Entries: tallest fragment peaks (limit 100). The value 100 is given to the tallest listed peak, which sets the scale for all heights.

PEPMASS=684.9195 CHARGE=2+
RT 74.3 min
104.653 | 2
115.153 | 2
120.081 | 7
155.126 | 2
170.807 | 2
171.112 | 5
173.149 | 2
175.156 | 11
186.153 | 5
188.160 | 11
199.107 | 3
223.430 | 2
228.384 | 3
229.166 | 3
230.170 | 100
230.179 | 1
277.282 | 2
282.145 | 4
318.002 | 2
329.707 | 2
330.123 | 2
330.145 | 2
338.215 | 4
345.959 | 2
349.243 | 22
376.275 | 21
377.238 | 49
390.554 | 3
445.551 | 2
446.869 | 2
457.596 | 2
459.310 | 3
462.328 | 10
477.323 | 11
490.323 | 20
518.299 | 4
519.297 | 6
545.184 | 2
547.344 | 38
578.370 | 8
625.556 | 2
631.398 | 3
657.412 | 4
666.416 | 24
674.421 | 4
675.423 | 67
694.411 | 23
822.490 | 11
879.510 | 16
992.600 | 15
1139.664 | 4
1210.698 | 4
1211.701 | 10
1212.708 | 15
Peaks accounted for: 376.275 y1; 477.323 y2; 578.370 y3; 675.423 y4; 338.215 y4^2; 822.490 y5; 879.510 y6; 992.600 y7; 377.238 b1; 490.323 b2; 547.344 b3; 694.411 b4; 459.310 y2-H2O; 657.412 y4-H2O; 349.243 a1; 462.328 a2; 666.416 a4; 171.112 internal LG; 199.107 internal PT; 120.081 F immonium; 230.170 tag ion
Proposed sequence: [+229.1629]-FLGFPTTK[+229.1629] (0.99)
Chemical formula: C61[13C]8H107N11[15N]2O15
Mass error: +1.9 ppm
Intensity explained: 79%
Bonds covered: 7 of 7
Termini: one end was not made by the enzyme

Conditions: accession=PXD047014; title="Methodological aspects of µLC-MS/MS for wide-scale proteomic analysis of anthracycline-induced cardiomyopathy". Species: Oryctolagus cuniculus. Experimental condition: strain: New Zealand White; material: left ventricular myocardium; tmt channels: daunorubicin-treated and saline control, 3 animals each. Proteolysis was carried out with trypsin. The fragmentation method was HCD, and the measurements were made on Q Exactive.